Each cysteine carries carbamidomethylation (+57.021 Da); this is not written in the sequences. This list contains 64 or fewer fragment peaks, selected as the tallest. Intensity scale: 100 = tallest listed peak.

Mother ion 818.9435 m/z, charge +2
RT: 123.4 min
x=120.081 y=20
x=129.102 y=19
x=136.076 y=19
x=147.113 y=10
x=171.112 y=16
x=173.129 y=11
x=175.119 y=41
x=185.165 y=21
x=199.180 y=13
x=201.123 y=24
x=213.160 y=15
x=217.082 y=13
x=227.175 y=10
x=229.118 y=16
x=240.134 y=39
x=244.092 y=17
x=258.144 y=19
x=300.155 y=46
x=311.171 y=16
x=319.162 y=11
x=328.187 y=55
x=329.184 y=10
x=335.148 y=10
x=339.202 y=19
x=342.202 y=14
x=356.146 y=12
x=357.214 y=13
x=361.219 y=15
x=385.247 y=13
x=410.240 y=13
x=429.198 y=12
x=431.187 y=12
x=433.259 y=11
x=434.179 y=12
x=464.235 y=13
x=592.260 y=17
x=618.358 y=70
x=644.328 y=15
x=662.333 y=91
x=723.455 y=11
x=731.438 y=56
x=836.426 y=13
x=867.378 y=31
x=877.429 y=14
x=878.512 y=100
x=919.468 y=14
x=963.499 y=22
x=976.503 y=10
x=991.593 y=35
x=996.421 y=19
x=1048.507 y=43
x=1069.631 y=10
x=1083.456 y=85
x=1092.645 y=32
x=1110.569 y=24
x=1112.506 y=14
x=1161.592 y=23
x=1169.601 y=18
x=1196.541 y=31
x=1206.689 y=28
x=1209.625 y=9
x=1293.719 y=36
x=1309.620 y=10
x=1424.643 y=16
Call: ASVVAVFSTLPTTESK
Confidence: 0.95
Other possibilities: none close
Modified residues: none; Precursor error: +0.3 ppm; Matched intensity: 25%; Bonds covered: 8 of 15; Organism: Schistosoma mansoni; Measured neutral mass: 1635.872 Da
Ions assigned: {"662.33": "y6", "300.16": "internal-PTT", "240.13": "b3-H2O", "1110.57": "y10", "963.50": "y9", "120.08": "imm. F", "339.20": "b4-H2O", "258.14": "b3", "129.10": "y1-H2O", "644.33": "y6-H2O", "357.21": "b4", "410.24": "b5-H2O", "464.24": "y4", "429.20": "internal-PTTE", "147.11": "y1", "1209.63": "y11"}

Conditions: Organism(s): Schistosoma mansoni. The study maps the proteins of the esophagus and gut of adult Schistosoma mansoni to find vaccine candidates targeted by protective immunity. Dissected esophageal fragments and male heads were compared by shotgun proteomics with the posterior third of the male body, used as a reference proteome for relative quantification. The sample: material: male head; time: adult, 45 days after mouse infection; sex: male. Digestion was done with trypsin.